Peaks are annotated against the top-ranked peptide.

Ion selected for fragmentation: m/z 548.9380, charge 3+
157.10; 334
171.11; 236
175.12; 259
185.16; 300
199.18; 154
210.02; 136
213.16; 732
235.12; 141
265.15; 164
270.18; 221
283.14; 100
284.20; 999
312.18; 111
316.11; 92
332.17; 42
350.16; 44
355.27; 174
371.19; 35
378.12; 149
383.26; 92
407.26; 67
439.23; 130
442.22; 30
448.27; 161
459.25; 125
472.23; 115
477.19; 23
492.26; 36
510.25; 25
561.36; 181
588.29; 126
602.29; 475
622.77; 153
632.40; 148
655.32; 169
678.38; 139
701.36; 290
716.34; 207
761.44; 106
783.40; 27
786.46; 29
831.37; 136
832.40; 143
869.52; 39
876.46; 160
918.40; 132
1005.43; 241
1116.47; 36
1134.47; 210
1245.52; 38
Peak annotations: [(175.12, "y1"), (312.18, "y2"), (459.25, "y3"), (588.29, "y4"), (716.34, "y5"), (831.37, "y6"), (918.40, "y7"), (1005.43, "y8"), (1134.47, "y9"), (157.10, "b1"), (270.18, "b2"), (383.26, "b3"), (442.22, "y3-NH3"), (350.16, "y5-NH3 2+"), (1116.47, "y9-H2O"), (1245.52, "y10-NH3"), (622.77, "y10-H2O 2+"), (355.27, "a3"), (371.19, "internal LQE")]
Suggested sequence: [Carbamyl]-ILLQESSDQEFHR (90%)
Molecular formula: C70H109N21O25; Mass error: +1.1 ppm; Matched intensity: 32%; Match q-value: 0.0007; Measured neutral mass: 1643.792 Da

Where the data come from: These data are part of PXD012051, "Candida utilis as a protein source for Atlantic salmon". Source organism: Salmo salar. The sample: material: blood plasma. Protease for the digest: trypsin. Data acquired on Q Exactive.